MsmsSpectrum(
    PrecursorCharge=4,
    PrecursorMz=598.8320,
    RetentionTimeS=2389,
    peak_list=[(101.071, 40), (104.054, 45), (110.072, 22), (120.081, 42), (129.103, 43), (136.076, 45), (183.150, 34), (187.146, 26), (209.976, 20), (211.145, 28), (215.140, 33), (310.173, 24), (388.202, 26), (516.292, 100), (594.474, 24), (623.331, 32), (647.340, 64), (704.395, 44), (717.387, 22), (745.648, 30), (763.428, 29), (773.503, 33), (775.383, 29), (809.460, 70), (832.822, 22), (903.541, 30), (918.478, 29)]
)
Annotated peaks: 101.071 [imm Q], 104.054 [imm M], 120.081 [imm F], 129.103 [y1-H2O], 136.076 [imm Y], 183.150 [int. PI-CO], 211.145 [int. PI], 388.202 [b6 2+], 516.292 [b4], 647.340 [b5], 704.395 [y11 2+], 773.503 [y6], 775.383 [b6], 809.460 [y13 2+]
Candidate peptides:
1. VRPYMQPIYDNLEFLLRPK (0.90)
Molecular formula: C112H174N28O28S; Calculated mass: 2391.2773 Da; Cleavages seen: 5 of 18; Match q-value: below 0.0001; Protein: PIN domain protein (DEACI_1044, A0A8S0WWM7); Protein positions: 298-316; Measured neutral mass: 2391.299 Da

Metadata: The sample comes from Acididesulfobacillus acetoxydans. Sample conditions: strain: DSM 29876; material: cells; medium: anoxic basal medium with glycerol and yeast extract; time: mid-exponential phase; treatment: nitrate as electron acceptor (20 mM nitrate). The peptides result from digestion with trypsin. Tandem mass spectra were obtained on Orbitrap Exploris 480 by means of HCD fragmentation.